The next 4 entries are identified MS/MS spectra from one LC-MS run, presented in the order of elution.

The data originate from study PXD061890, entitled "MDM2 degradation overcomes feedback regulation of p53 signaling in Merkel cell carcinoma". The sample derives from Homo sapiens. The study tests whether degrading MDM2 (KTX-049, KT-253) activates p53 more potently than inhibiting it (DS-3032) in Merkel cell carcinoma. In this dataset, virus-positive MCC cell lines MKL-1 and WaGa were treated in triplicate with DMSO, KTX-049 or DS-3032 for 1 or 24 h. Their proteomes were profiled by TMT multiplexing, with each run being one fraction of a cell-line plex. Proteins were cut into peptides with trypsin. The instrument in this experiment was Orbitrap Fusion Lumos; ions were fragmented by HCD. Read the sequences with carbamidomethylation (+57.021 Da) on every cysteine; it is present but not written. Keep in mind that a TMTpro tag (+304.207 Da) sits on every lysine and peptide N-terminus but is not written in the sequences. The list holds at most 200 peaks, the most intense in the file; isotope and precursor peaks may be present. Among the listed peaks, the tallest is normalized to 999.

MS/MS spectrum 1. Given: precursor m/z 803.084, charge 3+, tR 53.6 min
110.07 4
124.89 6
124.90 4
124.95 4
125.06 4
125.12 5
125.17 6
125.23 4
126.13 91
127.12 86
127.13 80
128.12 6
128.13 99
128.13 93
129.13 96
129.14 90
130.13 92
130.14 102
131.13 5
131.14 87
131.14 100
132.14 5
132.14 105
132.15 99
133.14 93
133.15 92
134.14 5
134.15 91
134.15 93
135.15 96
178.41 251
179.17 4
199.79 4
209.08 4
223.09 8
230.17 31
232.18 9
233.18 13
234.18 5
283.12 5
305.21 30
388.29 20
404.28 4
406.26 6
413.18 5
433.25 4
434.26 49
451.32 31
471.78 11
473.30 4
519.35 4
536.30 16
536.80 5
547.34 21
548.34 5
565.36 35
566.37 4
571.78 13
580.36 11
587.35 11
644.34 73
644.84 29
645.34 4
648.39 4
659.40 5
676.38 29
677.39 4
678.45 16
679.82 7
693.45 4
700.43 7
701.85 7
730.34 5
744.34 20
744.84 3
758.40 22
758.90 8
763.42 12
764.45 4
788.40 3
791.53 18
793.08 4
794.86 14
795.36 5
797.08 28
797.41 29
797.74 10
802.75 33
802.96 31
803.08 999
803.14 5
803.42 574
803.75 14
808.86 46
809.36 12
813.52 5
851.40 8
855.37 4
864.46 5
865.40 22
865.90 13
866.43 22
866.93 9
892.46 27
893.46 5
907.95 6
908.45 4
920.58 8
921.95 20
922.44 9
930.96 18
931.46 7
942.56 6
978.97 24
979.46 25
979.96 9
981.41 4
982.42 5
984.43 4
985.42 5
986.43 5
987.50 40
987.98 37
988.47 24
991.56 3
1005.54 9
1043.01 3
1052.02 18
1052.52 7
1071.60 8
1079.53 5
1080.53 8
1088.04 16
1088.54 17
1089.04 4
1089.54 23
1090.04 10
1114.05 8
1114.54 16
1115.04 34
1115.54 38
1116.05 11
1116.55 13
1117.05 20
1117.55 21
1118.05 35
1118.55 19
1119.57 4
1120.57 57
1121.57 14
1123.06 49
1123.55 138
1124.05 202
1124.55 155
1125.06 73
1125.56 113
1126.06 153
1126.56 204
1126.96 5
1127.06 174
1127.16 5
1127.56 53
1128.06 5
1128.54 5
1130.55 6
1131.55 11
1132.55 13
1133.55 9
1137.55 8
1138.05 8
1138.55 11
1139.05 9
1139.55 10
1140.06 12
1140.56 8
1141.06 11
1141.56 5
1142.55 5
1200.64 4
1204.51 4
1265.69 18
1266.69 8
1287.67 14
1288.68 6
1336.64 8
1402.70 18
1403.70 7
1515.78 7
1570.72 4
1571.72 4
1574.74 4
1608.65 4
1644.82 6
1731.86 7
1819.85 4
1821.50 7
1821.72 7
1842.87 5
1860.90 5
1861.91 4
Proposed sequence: EIESEIDSEEELINK plus a sodium ion in place of a proton (+21.982 Da), site not determined
Probability correct: 90%
Species: Homo sapiens
Measured neutral mass: 2406.230 Da
Peaks accounted for: 451.32 is y1 | 565.36 is y2 | 678.45 is y3 | 791.53 is y4 | 942.56 is y5 | 471.78 is y5 2+ | 1071.60 is y6 | 536.30 is y6 2+ | 1200.64 is y7 | 1287.67 is y8 | 644.34 is y8 2+ | 1402.70 is y9 | 701.85 is y9 2+ | 1515.78 is y10 | 758.40 is y10 2+ | 1644.82 is y11 | 1731.86 is y12 | 866.43 is y12 2+ | 1860.90 is y13 | 930.96 is y13 2+ | 987.50 is y14 2+ | 434.26 is b1 | 547.34 is b2 | 676.38 is b3 | 763.42 is b4 | 892.46 is b5 | 1005.54 is b6 | 1120.57 is b7 | 1336.64 is b9 | 1842.87 is b13 | 921.95 is y13-H2O 2+ | 406.26 is a1 | 519.35 is a2 | 648.39 is a3 | 864.46 is a5 | 797.08 is parent-H2O 3+ | 803.08 is parent 3+ | 305.21 is tag ion | 126.13 is reporter | 127.12 is reporter | 127.13 is reporter | 128.12 is reporter | 128.13 is reporter | 128.13 is reporter | 129.13 is reporter | 129.14 is reporter | 130.13 is reporter | 130.14 is reporter | 131.13 is reporter | 131.14 is reporter | 131.14 is reporter | 132.14 is reporter | 132.14 is reporter | 132.15 is reporter | 133.14 is reporter | 133.15 is reporter | 134.14 is reporter | 134.15 is reporter | 134.15 is reporter | 135.15 is reporter | 536.80 is y6 2+ isotope | 548.34 is b2 isotope | 566.37 is y2 isotope | 644.84 is y8 2+ isotope | 645.34 is y8 2+ 2nd isotope | 677.39 is b3 isotope | 758.90 is y10 2+ isotope | 797.41 is parent-H2O 3+ isotope | 797.74 is parent-H2O 3+ 2nd isotope | 803.42 is parent 3+ isotope | 803.75 is parent 3+ 2nd isotope | 866.93 is y12 2+ isotope | 893.46 is b5 isotope | 922.44 is y13-H2O 2+ isotope | 931.46 is y13 2+ isotope | 1121.57 is b7 isotope | 1288.68 is y8 isotope | 1403.70 is y9 isotope | 1861.91 is y13 isotope

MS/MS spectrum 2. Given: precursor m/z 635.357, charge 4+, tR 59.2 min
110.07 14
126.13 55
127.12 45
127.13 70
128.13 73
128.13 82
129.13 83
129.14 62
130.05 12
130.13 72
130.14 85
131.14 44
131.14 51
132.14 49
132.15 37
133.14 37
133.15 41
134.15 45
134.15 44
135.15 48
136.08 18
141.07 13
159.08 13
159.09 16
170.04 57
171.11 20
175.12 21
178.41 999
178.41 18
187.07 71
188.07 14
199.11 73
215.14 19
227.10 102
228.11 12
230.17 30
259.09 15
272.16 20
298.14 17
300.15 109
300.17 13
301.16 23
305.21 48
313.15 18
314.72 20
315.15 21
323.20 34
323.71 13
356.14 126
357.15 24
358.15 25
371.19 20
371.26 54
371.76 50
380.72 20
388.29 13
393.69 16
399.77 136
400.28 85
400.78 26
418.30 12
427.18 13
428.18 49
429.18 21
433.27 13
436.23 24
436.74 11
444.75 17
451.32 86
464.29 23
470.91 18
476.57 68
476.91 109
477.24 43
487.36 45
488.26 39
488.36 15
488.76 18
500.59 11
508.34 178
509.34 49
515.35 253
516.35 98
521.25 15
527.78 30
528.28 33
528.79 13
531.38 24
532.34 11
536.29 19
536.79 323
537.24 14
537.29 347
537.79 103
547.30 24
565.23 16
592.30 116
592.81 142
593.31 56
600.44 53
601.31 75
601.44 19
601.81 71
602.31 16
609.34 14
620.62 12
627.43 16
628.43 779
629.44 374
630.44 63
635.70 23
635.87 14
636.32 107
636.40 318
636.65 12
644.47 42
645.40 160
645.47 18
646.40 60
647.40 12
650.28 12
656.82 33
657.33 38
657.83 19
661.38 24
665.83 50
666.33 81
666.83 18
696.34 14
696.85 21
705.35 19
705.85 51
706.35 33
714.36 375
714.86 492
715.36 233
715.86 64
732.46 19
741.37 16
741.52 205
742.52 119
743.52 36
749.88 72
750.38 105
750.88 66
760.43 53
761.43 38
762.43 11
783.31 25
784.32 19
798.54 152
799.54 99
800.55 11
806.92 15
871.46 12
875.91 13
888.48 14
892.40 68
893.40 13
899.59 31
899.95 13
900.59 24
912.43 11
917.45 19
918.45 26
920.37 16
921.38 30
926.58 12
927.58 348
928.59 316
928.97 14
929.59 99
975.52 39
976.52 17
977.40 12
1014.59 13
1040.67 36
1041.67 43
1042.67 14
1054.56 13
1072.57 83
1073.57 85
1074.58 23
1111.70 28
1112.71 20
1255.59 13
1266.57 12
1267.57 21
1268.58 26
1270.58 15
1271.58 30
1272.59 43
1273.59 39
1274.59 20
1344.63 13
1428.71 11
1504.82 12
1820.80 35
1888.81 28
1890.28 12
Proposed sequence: PLLIGELAPEEPSQDHGK
Probability correct: 99%
Molecular formula: C101[13C]14H186N24[15N]4O35
Species: Homo sapiens
Measured neutral mass: 2537.399 Da
Peaks accounted for: 451.32 is y1 | 508.34 is y2 | 645.40 is y3 | 323.20 is y3 2+ | 760.43 is y4 | 380.72 is y4 2+ | 888.48 is y5 | 444.75 is y5 2+ | 975.52 is y6 | 488.26 is y6 2+ | 1072.57 is y7 | 536.79 is y7 2+ | 601.31 is y8 2+ | 665.83 is y9 2+ | 714.36 is y10 2+ | 476.57 is y10 3+ | 749.88 is y11 2+ | 515.35 is b2 | 628.43 is b3 | 741.52 is b4 | 798.54 is b5 | 927.58 is b6 | 1040.67 is b7 | 1111.70 is b8 | 871.46 is y5-NH3 | 436.23 is y5-NH3 2+ | 1054.56 is y7-H2O | 527.78 is y7-H2O 2+ | 592.30 is y8-H2O 2+ | 656.82 is y9-H2O 2+ | 705.35 is y10-H2O 2+ | 487.36 is a2 | 600.44 is a3 | 899.59 is a6 | 159.08 is internal-GE-CO | 171.11 is internal-IG | 187.07 is internal-GE | 199.11 is internal-PE-CO | 227.10 is internal-PE | 259.09 is internal-EE | 298.14 is internal-APE | 300.15 is internal-IGE | 313.15 is internal-PSQ | 356.14 is internal-PEE | 371.19 is internal-GELA | 427.18 is internal-APEE | 428.18 is internal-PSQD | 565.23 is internal-PSQDH | 110.07 is immonium H | 305.21 is tag ion | 126.13 is reporter | 127.12 is reporter | 127.13 is reporter | 128.13 is reporter | 128.13 is reporter | 129.13 is reporter | 129.14 is reporter | 130.13 is reporter | 130.14 is reporter | 131.14 is reporter | 131.14 is reporter | 132.14 is reporter | 132.15 is reporter | 133.14 is reporter | 133.15 is reporter | 134.15 is reporter | 134.15 is reporter | 135.15 is reporter | 188.07 is internal-GE isotope | 228.11 is internal-PE isotope | 301.16 is internal-IGE isotope | 323.71 is y3 2+ isotope | 357.15 is internal-PEE isotope | 429.18 is internal-PSQD isotope | 436.74 is y5-NH3 2+ isotope | 476.91 is y10 3+ isotope | 477.24 is y10 3+ 2nd isotope | 488.36 is a2 isotope | 488.76 is y6 2+ isotope | 509.34 is y2 isotope | 516.35 is b2 isotope | 528.28 is y7-H2O 2+ isotope | 528.79 is y7-H2O 2+ 2nd isotope | 537.29 is y7 2+ isotope | 537.79 is y7 2+ 2nd isotope | 592.81 is y8-H2O 2+ isotope | 593.31 is y8-H2O 2+ 2nd isotope | 601.44 is a3 isotope | 601.81 is y8 2+ isotope | 602.31 is y8 2+ 2nd isotope | 629.44 is b3 isotope | 630.44 is b3 2nd isotope | 646.40 is y3 isotope | 647.40 is y3 2nd isotope | 657.33 is y9-H2O 2+ isotope | 657.83 is y9-H2O 2+ 2nd isotope | 666.33 is y9 2+ isotope | 666.83 is y9 2+ 2nd isotope | 714.86 is y10 2+ isotope | 715.36 is y10 2+ 2nd isotope | 715.86 is y10 2+ 3rd isotope | 742.52 is b4 isotope | 743.52 is b4 2nd isotope | 750.38 is y11 2+ isotope | 750.88 is y11 2+ 2nd isotope | 761.43 is y4 isotope | 762.43 is y4 2nd isotope | 799.54 is b5 isotope | 800.55 is b5 2nd isotope | 900.59 is a6 isotope | 928.59 is b6 isotope | 929.59 is b6 2nd isotope | 976.52 is y6 isotope | 1041.67 is b7 isotope | 1042.67 is b7 2nd isotope | 1073.57 is y7 isotope | 1074.58 is y7 2nd isotope | 1112.71 is b8 isotope

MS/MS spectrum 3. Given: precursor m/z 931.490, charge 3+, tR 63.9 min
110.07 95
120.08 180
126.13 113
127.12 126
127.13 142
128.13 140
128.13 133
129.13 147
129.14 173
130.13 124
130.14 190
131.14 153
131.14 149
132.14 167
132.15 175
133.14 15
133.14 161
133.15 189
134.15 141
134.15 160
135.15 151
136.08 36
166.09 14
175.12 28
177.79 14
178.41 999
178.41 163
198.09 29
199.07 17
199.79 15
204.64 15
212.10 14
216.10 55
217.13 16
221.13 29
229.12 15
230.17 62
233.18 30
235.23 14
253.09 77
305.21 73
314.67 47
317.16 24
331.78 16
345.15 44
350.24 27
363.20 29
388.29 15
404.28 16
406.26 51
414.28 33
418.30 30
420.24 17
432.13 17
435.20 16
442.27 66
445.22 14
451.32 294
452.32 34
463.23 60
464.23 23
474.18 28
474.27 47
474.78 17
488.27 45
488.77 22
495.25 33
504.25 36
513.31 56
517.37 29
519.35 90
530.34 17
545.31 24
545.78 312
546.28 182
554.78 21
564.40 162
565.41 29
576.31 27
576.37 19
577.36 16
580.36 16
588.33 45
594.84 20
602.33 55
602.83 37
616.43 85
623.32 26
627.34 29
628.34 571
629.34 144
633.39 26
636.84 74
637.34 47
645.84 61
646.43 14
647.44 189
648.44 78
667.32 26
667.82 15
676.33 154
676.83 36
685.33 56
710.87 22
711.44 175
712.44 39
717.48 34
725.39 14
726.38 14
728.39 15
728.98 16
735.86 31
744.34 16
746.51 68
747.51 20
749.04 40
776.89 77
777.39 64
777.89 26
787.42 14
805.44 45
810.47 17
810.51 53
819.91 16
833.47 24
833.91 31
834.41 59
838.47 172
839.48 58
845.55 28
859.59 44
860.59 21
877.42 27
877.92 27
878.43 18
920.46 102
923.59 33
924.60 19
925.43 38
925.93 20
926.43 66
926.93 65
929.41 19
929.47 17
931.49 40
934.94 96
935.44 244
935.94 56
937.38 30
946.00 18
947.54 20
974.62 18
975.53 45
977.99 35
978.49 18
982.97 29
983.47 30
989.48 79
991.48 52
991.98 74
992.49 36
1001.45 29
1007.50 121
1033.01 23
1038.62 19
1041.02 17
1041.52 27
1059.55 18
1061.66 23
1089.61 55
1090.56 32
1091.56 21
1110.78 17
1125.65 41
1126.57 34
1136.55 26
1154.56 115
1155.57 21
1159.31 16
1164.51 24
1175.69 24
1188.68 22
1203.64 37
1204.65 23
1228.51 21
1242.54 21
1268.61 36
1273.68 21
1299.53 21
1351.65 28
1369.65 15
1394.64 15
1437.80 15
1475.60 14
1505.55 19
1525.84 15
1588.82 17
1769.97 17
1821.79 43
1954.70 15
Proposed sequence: HADPLHDLSFDNSDLVM[Oxidation]LK isolated at M+1
Probability correct: 95%
Molecular formula: C111[13C]14H197N27[15N]4O38S
Species: Homo sapiens
Measured neutral mass: 2791.448 Da (M+1 peak)
Peaks accounted for: 451.32 is y1 | 564.40 is y2 | 711.44 is y3 | 810.51 is y4 | 923.59 is y5 | 1038.62 is y6 | 1125.65 is y7 | 1588.82 is y11 | 442.27 is b1 | 513.31 is b2 | 628.34 is b3 | 314.67 is b3 2+ | 725.39 is b4 | 363.20 is b4 2+ | 838.47 is b5 | 975.53 is b6 | 488.27 is b6 2+ | 1090.56 is b7 | 545.78 is b7 2+ | 1203.64 is b8 | 602.33 is b8 2+ | 645.84 is b9 2+ | 776.89 is b11 2+ | 833.91 is b12 2+ | 877.42 is b13 2+ | 934.94 is b14 2+ | 991.48 is b15 2+ | 1041.02 is b16 2+ | 647.44 is y3-CH4SO | 746.51 is y4-CH4SO | 859.59 is y5-CH4SO | 974.62 is y6-CH4SO | 1061.66 is y7-CH4SO | 1175.69 is y8-CH4SO | 1437.80 is y10-CH4SO | 636.84 is b9-H2O 2+ | 926.43 is b14-NH3 2+ | 982.97 is b15-NH3 2+ | 414.28 is a1 | 947.54 is a6 | 229.12 is internal-DL | 253.09 is internal-HD | 463.23 is internal-DPLH | 576.31 is internal-PLHDL | 110.07 is immonium H | 120.08 is immonium F | 305.21 is tag ion | 126.13 is reporter | 127.12 is reporter | 127.13 is reporter | 128.13 is reporter | 128.13 is reporter | 129.13 is reporter | 129.14 is reporter | 130.13 is reporter | 130.14 is reporter | 131.14 is reporter | 131.14 is reporter | 132.14 is reporter | 132.15 is reporter | 133.14 is reporter | 133.14 is reporter | 133.15 is reporter | 134.15 is reporter | 134.15 is reporter | 135.15 is reporter | 452.32 is y1 isotope | 464.23 is internal-DPLH isotope | 488.77 is b6 2+ isotope | 546.28 is b7 2+ isotope | 565.41 is y2 isotope | 602.83 is b8 2+ isotope | 629.34 is b3 isotope | 637.34 is b9-H2O 2+ isotope | 648.44 is y3-CH4SO isotope | 712.44 is y3 isotope | 747.51 is y4-CH4SO isotope | 777.39 is b11 2+ isotope | 777.89 is b11 2+ 2nd isotope | 834.41 is b12 2+ isotope | 839.48 is b5 isotope | 860.59 is y5-CH4SO isotope | 877.92 is b13 2+ isotope | 878.43 is b13 2+ 2nd isotope | 924.60 is y5 isotope | 926.93 is b14-NH3 2+ isotope | 935.44 is b14 2+ isotope | 935.94 is b14 2+ 2nd isotope | 983.47 is b15-NH3 2+ isotope | 991.98 is b15 2+ isotope | 992.49 is b15 2+ 2nd isotope | 1041.52 is b16 2+ isotope | 1091.56 is b7 isotope | 1204.65 is b8 isotope

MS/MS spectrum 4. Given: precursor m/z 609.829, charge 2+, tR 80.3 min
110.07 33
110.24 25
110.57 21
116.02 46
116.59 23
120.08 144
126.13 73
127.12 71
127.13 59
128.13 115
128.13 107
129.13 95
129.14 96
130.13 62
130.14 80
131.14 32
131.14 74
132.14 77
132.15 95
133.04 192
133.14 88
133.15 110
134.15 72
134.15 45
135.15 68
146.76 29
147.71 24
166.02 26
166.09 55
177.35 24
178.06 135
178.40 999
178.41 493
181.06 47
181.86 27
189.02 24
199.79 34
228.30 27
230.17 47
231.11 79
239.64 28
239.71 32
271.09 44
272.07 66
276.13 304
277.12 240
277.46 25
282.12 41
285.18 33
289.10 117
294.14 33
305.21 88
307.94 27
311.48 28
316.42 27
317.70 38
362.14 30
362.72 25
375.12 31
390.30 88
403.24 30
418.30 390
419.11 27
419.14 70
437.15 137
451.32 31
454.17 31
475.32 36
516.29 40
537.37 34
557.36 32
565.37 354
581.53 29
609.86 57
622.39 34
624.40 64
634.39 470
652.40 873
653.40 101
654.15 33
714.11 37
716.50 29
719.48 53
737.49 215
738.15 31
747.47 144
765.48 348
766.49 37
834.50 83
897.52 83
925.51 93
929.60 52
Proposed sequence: LFSICQF
Probability correct: 99%
Molecular formula: C51[13C]7H88N10[15N]2O14S
Species: Homo sapiens
Measured neutral mass: 1217.643 Da
Cleavage: one end was not made by the enzyme
Peaks accounted for: 166.09 is y1 | 294.14 is y2 | 454.17 is y3 | 418.30 is b1 | 565.37 is b2 | 652.40 is b3 | 765.48 is b4 | 925.51 is b5 | 276.13 is y2-H2O | 277.12 is y2-NH3 | 437.15 is y3-NH3 | 634.39 is b3-H2O | 747.47 is b4-H2O | 390.30 is a1 | 537.37 is a2 | 624.40 is a3 | 737.49 is a4 | 897.52 is a5 | 289.10 is internal-CQ | 120.08 is immonium F | 133.04 is immonium C(cam) | 305.21 is tag ion | 126.13 is reporter | 127.12 is reporter | 127.13 is reporter | 128.13 is reporter | 128.13 is reporter | 129.13 is reporter | 129.14 is reporter | 130.13 is reporter | 130.14 is reporter | 131.14 is reporter | 131.14 is reporter | 132.14 is reporter | 132.15 is reporter | 133.14 is reporter | 133.15 is reporter | 134.15 is reporter | 134.15 is reporter | 135.15 is reporter | 653.40 is b3 isotope | 766.49 is b4 isotope